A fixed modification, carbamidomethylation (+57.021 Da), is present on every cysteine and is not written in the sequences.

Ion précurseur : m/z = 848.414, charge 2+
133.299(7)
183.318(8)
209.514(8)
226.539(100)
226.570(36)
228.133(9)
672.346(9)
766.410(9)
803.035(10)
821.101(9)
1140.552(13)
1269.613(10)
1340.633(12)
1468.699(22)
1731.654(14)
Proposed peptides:
- VQGAAESESALDSLYR | 90%
Modifications: none | Elemental formula: C71H114N20O28 | Theoretical neutral mass: 1694.8111 Da | Cleavages seen: 5 of 15 | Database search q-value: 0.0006
Annotation: {"b2": 228.13, "y6": 766.41, "y10": 1140.55, "y11": 1269.61, "y12": 1340.63, "y14": 1468.70}

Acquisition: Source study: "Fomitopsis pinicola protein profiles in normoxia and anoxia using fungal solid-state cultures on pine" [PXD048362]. The analysed material came from Fomitopsis pinicola. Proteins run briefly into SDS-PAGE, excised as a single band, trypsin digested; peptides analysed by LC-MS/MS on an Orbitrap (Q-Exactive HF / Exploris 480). Proteins were digested with trypsin. Measurements were performed with Orbitrap Exploris 480 as the instrument.